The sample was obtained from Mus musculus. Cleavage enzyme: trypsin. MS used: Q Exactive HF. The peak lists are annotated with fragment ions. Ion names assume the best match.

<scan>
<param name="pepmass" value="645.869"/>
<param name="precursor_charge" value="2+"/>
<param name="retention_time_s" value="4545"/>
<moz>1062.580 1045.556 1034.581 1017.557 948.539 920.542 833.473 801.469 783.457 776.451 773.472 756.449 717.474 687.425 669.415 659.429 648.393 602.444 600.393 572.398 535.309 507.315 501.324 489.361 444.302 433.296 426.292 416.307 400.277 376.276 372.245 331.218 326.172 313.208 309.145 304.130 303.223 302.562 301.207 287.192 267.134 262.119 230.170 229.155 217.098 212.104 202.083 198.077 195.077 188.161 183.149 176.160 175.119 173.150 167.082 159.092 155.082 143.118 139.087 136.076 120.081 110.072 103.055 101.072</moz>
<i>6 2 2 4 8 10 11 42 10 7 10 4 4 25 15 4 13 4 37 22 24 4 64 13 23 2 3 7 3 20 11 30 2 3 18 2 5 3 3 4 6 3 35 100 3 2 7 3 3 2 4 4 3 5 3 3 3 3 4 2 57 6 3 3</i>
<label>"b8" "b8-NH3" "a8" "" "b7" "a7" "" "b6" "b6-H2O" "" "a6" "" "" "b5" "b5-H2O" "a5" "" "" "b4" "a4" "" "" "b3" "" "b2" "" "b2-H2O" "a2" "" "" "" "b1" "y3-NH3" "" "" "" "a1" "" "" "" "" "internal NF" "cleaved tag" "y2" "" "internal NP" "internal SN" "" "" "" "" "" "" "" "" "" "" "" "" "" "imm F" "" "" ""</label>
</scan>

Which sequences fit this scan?
[TMT6plex]-TIGVSNFNPL
Reliability: 0.99
Close rivals: none

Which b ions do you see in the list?
b1, b2, b3, b4, b5, b6, b7 and b8.

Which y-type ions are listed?
y2.

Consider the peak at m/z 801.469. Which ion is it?
m/z 801.469 is labelled b6, which refers to the first 6 residues (TIGVSN), charge 1+.

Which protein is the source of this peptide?
Aldo-keto reductase family 1 member B1 (Akr1b1, P45376), residues 156 to 165.